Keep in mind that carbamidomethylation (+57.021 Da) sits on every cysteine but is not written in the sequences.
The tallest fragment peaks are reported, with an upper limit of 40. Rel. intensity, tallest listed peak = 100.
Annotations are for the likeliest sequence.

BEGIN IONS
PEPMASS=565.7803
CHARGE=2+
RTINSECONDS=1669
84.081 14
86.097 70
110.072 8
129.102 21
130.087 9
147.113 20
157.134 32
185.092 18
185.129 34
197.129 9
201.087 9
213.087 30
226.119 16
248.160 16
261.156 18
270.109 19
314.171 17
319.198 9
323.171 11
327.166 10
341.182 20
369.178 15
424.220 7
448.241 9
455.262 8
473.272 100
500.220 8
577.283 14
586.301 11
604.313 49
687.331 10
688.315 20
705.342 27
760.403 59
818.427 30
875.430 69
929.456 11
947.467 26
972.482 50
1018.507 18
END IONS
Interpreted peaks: 147.113 -> y1; 248.160 -> y2; 473.272 -> y4; 604.313 -> y5; 760.403 -> y7; 875.430 -> y8; 972.482 -> y9; 129.102 -> y1-H2O; 130.087 -> y1-NH3; 455.262 -> y4-H2O; 586.301 -> y5-H2O; 185.092 -> PD-CO internal; 213.087 -> PD internal; 226.119 -> PQ internal; 270.109 -> PDG internal; 327.166 -> PQT internal; 369.178 -> PDGV internal; 500.220 -> PDGVM internal; 84.081 -> imm. K-NH3
First choice: SAPDGVMPQTK 99%
Elemental formula: C47H79N13O17S; Calculated monoisotopic mass: 1129.5438 Da; Intensity explained: 57%; Bond coverage: 7 of 10; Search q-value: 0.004; Neutral mass: 1129.546 Da; Peptide ends: one end was not made by the enzyme; Order taken from the database: S1-A2, G5-V6, P8-Q9

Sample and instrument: Cleaved with trypsin. The peptides were measured on Q Exactive.